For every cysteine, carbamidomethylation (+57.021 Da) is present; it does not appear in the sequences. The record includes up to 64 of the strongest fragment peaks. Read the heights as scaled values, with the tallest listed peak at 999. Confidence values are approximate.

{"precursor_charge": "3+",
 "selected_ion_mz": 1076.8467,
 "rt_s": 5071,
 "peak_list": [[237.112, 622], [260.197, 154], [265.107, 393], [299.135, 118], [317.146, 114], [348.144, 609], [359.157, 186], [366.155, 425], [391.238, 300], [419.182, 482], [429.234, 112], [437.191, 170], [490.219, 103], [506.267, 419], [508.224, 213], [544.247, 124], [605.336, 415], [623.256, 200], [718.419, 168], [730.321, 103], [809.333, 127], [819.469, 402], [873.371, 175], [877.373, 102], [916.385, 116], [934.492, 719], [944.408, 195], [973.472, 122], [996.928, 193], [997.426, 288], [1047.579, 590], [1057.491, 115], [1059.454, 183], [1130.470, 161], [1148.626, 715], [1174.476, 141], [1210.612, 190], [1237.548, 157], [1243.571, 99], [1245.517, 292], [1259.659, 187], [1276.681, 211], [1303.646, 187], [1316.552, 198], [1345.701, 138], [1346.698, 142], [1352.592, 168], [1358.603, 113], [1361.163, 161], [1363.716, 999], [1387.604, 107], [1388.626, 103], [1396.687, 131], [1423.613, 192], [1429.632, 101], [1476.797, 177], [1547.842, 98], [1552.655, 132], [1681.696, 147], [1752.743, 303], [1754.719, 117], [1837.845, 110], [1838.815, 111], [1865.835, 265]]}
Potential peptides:
* NFTAADWGQSRDAEEAISQTIDTIVDMIK selected as M+3 - 60%
* N(deam)FTAADWGQSRDAEEAISQTIDTIVDMIK selected as M+2 - 40%
Source protein: Collagen alpha-1(VI) chain (COL6A1, P12109)
Neutral mass: 3227.518 Da (M+3 peak)
Fragment matches for the first candidate:
260.197 y2
391.238 y3
506.267 y4
605.336 y5
718.419 y6
819.469 y7
934.492 y8
1047.579 y9
1148.626 y10
1276.681 y11
1363.716 y12
1476.797 y13
1547.842 y14
1210.612 y22²⁺
1303.646 y23²⁺
1361.163 y24²⁺
1396.687 y25²⁺
1259.659 y11-NH3
1345.701 y12-H2O
1346.698 y12-NH3
299.135 internal SQT-H2O
317.146 internal SQT
359.157 internal TAAD
429.234 internal DTIV

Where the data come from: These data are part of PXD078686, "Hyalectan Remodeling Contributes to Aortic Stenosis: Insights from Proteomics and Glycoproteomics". The specimen is from Homo sapiens. Recorded for this sample: material: aortic valve leaflet; extract: 4 M guanidine hydrochloride extract (core matrisome), deglycosylated. Protease for the digest: trypsin. Instrument used: Q Exactive HF. Fragmentation used: HCD.